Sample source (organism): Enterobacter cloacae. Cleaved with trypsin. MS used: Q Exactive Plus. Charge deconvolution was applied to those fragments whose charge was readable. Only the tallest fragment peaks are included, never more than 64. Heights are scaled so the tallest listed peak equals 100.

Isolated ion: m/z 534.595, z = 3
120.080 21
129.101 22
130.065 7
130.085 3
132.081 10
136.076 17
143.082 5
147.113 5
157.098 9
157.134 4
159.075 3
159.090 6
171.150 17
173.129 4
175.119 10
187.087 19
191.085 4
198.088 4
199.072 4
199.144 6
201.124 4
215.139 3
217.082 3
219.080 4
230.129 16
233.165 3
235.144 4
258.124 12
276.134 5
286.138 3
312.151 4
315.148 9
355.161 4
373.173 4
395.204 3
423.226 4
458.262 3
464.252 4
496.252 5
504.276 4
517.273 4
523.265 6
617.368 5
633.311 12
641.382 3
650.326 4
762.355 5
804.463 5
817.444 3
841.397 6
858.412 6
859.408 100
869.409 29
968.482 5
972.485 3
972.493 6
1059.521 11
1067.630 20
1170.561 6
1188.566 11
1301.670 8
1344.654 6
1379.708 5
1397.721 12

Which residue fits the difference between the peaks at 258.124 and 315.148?
A gap of 57.024 fits glycine (G), residue mass 57.021.

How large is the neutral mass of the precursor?
1600.763 Da, found by subtracting 1.00728 from the m/z and multiplying the difference by 3.

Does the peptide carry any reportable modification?
Modifications to report: none.

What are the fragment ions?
{"175.12": "y1", "395.20": "y3", "496.25": "y4", "633.31": "y5", "762.36": "y6", "859.41": "y7", "972.49": "y8", "1059.52": "y9", "1188.57": "y10", "1344.65": "y12", "258.12": "b2", "315.15": "b3", "841.40": "y7-H2O", "1170.56": "y10-H2O", "230.13": "a2", "129.10": "internal GV-CO", "157.10": "internal GV", "159.08": "internal TG", "173.13": "internal SL-CO", "199.07": "internal ES-H2O", "201.12": "internal SL", "217.08": "internal ES", "286.14": "internal GVE", "373.17": "internal GVES", "136.08": "imm. Y", "159.09": "imm. W"}

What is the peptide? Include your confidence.
AWGVESLPEHTGYR
Posterior probability: 99%
Also possible: none

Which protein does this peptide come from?
Formate dehydrogenase subunit alpha (DA103_01870, A0A2T4Y5F0), residues 369 to 382; the same sequence is also encoded elsewhere (other genes: 7).